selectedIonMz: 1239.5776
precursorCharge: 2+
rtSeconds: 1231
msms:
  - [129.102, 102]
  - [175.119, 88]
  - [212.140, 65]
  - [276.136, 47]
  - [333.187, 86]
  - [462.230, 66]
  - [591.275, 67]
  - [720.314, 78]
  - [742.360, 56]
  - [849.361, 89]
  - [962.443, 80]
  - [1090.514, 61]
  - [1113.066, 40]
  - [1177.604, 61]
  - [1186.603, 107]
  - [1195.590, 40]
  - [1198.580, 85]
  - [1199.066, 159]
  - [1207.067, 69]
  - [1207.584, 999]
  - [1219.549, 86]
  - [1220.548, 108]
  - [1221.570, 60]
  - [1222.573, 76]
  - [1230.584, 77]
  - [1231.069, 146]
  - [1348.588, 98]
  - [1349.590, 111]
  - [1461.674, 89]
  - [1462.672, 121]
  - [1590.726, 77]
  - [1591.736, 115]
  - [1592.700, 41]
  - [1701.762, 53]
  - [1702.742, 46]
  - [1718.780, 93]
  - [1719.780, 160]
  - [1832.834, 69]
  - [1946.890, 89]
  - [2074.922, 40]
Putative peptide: KM[Oxidation]QQNIQELEEQLEEEESAR isolated at M+1
Probability correct: 70%
Next best: KM[Oxidation]QQNIQ[Deamidated]ELEEQLEEEESAR (20%)
Protein: Myosin-9 (Myh9, Q8VDD5); Protein positions: 940-959; Protein's organism: Mus musculus
Assignments under the best match:
m/z 175.119: y_1
m/z 212.140: b_2-CH4SO
m/z 276.136: b_2
m/z 333.187: y_3
m/z 462.230: y_4
m/z 591.275: y_5
m/z 720.314: y_6
m/z 742.360: b_6-NH3
m/z 849.361: y_7
m/z 962.443: y_8
m/z 1090.514: y_9
m/z 1219.549: y_10
m/z 1220.548: y_10 iso1
m/z 1230.584: precursor-NH3++
m/z 1348.588: y_11
m/z 1349.590: y_11 iso1
m/z 1461.674: y_12
m/z 1462.672: y_12 iso1
m/z 1590.726: y_13
m/z 1591.736: y_13 iso1
m/z 1701.762: y_14-NH3
m/z 1718.780: y_14
m/z 1719.780: y_14 iso1

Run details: The sample analysed here came from Mus musculus. Recorded for this sample: material: bone marrow-derived macrophages; genotype: wild type; treatment: LPS plus ATP; dose: LPS 500 ng/mL, ATP 5 mM; extract: anti-ASC immunoprecipitation. Digest: trypsin. Fragmentation by HCD; spectra measured on Q Exactive HF.